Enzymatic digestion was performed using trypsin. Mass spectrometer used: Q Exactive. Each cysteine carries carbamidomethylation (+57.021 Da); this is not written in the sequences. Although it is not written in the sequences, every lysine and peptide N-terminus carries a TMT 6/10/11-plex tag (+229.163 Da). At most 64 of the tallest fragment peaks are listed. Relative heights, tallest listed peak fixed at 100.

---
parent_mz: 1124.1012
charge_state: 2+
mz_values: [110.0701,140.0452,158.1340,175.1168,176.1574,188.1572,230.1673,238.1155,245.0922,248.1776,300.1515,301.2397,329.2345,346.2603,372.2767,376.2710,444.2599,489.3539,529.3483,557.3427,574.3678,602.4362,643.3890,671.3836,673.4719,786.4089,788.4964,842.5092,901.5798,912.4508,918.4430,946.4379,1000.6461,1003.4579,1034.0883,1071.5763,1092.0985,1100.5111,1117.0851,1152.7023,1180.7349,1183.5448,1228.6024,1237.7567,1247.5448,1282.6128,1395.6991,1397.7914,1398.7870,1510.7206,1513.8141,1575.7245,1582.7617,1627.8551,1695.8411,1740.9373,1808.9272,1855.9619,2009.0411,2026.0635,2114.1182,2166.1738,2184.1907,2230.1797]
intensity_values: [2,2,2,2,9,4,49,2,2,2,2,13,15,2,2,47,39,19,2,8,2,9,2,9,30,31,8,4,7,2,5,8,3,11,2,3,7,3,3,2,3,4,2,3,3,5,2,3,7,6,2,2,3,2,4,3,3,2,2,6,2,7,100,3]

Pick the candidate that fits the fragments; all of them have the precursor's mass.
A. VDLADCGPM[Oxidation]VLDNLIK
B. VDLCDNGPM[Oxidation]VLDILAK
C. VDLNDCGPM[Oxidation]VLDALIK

C
How many b and y ions does each candidate match? 6 for A, 12 for B and 16 for C.

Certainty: 99%
Interpreted peaks: 376.2710 y1 +K | 489.3539 y2 +I | 602.4362 y3 +L | 673.4719 y4 +A | 788.4964 y5 +D | 901.5798 y6 +L | 1000.6461 y7 +V | 329.2345 b1 +V | 444.2599 b2 +D | 557.3427 b3 +L | 671.3836 b4 +N | 786.4089 b5 +D | 946.4379 b6 +C | 1003.4579 b7 +G | 1100.5111 b8 +P | 1247.5448 b9 +M[Oxidation] | 1180.7349 y9-CH4SO | 1237.7567 y10-CH4SO | 1397.7914 y11-CH4SO | 1183.5448 b9-CH4SO | 1282.6128 b10-CH4SO | 1395.6991 b11-CH4SO | 1510.7206 b12-CH4SO | 301.2397 a1 | 529.3483 a3 | 643.3890 a4 | 918.4430 a6 | 1092.0985 precursor-CH4SO++ | 245.0922 int(PM[Oxidation]) | 300.1515 int(LDA) | 230.1673 whole tag